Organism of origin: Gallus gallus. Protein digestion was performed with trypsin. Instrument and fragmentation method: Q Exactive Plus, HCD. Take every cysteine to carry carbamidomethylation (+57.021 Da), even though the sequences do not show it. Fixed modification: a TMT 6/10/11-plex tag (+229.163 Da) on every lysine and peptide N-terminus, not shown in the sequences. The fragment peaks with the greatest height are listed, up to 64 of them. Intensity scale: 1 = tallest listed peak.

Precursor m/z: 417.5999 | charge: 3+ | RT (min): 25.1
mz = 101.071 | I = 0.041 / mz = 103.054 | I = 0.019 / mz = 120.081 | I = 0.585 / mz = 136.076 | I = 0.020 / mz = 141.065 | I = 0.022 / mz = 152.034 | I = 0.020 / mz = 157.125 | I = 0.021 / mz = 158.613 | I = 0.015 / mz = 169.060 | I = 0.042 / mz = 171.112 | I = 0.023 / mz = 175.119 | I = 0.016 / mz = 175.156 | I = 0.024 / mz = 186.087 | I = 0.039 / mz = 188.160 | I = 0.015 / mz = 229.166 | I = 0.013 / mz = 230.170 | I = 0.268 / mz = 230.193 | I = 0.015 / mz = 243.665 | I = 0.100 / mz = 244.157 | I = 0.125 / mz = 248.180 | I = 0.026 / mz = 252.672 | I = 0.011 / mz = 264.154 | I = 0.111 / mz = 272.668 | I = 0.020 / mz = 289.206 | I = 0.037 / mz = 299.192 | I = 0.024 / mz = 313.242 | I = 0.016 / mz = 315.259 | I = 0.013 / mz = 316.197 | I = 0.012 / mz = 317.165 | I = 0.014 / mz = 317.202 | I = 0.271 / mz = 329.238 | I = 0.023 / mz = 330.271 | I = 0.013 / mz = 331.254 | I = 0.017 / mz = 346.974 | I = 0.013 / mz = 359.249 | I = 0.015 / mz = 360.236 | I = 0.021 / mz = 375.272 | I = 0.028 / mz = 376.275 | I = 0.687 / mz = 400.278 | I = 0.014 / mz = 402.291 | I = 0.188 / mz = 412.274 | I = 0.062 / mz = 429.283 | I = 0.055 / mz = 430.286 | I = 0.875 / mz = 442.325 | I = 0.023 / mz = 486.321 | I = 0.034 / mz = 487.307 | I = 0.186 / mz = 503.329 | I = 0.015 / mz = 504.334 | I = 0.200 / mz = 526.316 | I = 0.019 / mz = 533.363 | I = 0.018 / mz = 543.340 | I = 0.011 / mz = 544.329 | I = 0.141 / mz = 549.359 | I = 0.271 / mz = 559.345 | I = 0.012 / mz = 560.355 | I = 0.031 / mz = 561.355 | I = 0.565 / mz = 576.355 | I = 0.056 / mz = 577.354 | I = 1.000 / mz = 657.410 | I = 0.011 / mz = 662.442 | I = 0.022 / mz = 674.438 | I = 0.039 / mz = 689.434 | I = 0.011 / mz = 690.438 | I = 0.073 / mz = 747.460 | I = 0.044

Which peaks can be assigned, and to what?
101.071 (imm Q), 120.081 (imm F), 171.112 (int(LG)), 186.087 (int(GQ)), 230.170 (tag ion), 244.157 (y2-NH3++), 252.672 (y2++), 272.668 (y3-NH3++), 289.206 (a1), 317.202 (b1), 359.249 (y1-NH3), 376.275 (y1), 402.291 (a2), 412.274 (b2-H2O), 430.286 (b2), 486.321 (y2-H2O), 487.307 (y2-NH3), 504.334 (y2), 543.340 (y3-H2O), 544.329 (y3-NH3), 549.359 (a3), 559.345 (b3-H2O), 561.355 (y3), 577.354 (b3), 657.410 (y4-NH3), 662.442 (a4), 674.438 (y4), 690.438 (b4), 747.460 (b5)

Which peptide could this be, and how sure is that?
SLFLGQK - 99%